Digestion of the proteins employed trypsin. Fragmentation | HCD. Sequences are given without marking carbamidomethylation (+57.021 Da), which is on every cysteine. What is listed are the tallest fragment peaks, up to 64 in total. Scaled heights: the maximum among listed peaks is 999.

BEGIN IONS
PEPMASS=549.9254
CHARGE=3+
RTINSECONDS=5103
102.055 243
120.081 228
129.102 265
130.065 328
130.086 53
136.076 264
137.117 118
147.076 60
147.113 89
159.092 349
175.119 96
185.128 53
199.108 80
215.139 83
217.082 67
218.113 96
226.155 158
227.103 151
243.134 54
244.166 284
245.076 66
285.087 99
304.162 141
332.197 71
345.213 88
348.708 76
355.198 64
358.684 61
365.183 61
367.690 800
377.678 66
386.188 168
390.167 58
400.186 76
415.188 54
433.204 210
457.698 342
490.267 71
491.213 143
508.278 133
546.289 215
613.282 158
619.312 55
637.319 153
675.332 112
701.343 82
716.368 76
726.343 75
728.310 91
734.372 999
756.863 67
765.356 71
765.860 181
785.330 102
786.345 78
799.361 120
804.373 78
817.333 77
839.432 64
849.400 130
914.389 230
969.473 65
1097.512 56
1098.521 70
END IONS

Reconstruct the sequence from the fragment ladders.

Precursor m/z 549.9254 at 3+ works out to 1646.754 Da neutral mass.

y ladder, read from the C-terminal end, beginning with water plus a proton (19.018):
y1 147.113: +128.095 = K
y2 244.166: +97.053 = P
y3 345.213: +101.047 = T
y4 508.278: +163.065 = Y
y5 637.319: +129.041 = E
y6 734.372: +97.053 = P
y7 849.400: +115.028 = D
Delta mass, final y ion to intact peptide (MH+): 798.36 = unidentified residues

b ladder as read from the N-terminus, with a proton (1.007) as the base:
b2 226.155: +225.148 = possibly K + P
b3 355.198: +129.043 = E
b5 613.282: +258.084 = maybe E + E
b6 799.361: +186.079 = W
b7 914.389: +115.028 = D

Putting the steps together: {225.148}E{258.084}WDPEYTPK. This is not a full sequence.

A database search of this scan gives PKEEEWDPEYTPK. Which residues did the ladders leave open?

The gap of 225.148 is PK, calculated 225.148.
The gap of 258.084 is EE, calculated 258.085.
Calculated mass 1646.746 Da; observed 1646.754 Da.

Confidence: near certain, 99%
Annotated peaks: 734.37 -> y6, 367.69 -> y6(2+), 159.09 -> immonium W, 457.70 -> b7(2+), 244.17 -> y2, 129.10 -> y1-18, 136.08 -> immonium Y, 102.06 -> immonium E, 914.39 -> b7, 613.28 -> b5, 226.16 -> b2, 637.32 -> y5, 227.10 -> internal PE, 491.21 -> internal PEYT, 508.28 -> y4, 849.40 -> y7, 799.36 -> b6, 147.11 -> y1, 345.21 -> y3, 199.11 -> internal TP, 400.19 -> b6(2+), 716.37 -> y6-18, 490.27 -> y4-18, 355.20 -> b3, 358.68 -> y6-18(2+), 390.17 -> internal PEY, 619.31 -> y5-18, 130.09 -> y1-17